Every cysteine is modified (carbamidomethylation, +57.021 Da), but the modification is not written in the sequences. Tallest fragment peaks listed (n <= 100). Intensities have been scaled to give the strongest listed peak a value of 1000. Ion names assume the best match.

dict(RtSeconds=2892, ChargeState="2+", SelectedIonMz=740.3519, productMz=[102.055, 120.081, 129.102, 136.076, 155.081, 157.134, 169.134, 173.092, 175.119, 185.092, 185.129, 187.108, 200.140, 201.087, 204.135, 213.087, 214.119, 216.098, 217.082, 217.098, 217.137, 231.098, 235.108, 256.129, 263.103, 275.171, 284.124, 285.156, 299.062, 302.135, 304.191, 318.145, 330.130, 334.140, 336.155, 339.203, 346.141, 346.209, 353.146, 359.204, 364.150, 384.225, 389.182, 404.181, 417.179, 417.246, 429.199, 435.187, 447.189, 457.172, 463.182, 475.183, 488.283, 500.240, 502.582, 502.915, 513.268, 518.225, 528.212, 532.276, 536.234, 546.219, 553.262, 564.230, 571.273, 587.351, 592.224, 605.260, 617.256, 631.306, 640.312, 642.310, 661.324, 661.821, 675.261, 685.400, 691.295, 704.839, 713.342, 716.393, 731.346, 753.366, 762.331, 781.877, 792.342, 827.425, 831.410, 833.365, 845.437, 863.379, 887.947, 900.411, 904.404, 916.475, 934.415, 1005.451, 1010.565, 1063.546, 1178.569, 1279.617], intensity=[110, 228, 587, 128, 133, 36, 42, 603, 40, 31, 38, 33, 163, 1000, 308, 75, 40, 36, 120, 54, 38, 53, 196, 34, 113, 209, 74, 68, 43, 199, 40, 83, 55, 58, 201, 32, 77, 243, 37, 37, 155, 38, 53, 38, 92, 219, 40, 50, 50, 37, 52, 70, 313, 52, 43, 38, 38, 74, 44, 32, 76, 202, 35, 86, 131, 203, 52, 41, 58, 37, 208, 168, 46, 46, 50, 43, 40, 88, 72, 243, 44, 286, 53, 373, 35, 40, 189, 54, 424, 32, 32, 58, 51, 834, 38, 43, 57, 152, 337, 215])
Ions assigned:
m/z 201.087: b2+
m/z 916.475: y10+
m/z 173.092: a2+
m/z 845.437: y9+
m/z 1178.569: y12+
m/z 488.283: y6+
m/z 204.135: y2+
m/z 716.393: y8+
m/z 346.209: y4+
m/z 120.081: immonium F
m/z 417.246: y5+
m/z 1279.617: y13+
m/z 275.171: y3+
m/z 640.312: y13++
m/z 587.351: y7+
m/z 546.219: b5-H2O+
m/z 302.135: b3+
m/z 235.108: internal N(+0.98)F-CO
m/z 200.140: internal AK
m/z 364.150: internal TN(+0.98)F
m/z 1063.546: y11+
m/z 217.082: internal TN(+0.98)
m/z 263.103: internal N(+0.98)F
m/z 102.055: immonium E
m/z 704.839: y14++
m/z 564.230: b5+
m/z 346.141: internal TN(+0.98)F-H2O
m/z 536.234: a5+
m/z 213.087: internal ET-H2O
m/z 284.124: b3-H2O+
m/z 285.156: internal AAAA
m/z 334.140: internal N(+0.98)FA
m/z 617.256: b6-H2O+
m/z 330.130: internal AEE
m/z 231.098: internal ET
m/z 463.182: internal N(+0.98)FAE
m/z 435.187: internal TN(+0.98)FA
m/z 731.346: prec-H2O++
m/z 827.425: y9-H2O+
m/z 429.199: internal AEEV
m/z 214.119: internal AAA
m/z 631.306: y13-H2O++
m/z 187.108: y2-NH3+
m/z 532.276: y11++
Top hit: AETN(+0.98)FAEEVAAAAKG, 0.99
Modified residues: deamidation on N4
Calculated mass: 1478.6889 Da
Share of listed intensity explained: 65%
Protein: Elongation factor Ts (tsf, P74070)
Taxon: Synechocystis sp.
Measured neutral mass: 1478.689 Da
Order taken from the database: K14-G15

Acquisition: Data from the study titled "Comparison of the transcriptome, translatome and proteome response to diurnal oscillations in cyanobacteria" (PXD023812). The sample originates from Synechocystis sp. PCC 6803 substr. GT-I. Sample details: strain: PCC 6803 substrain GT-I; material: cells; medium: BG-11; setting: turbidostat photobioreactor, artificial day-night light regime, 7% CO2. The digestion used trypsin. MS2 spectra: HCD, acquired on Q Exactive HF.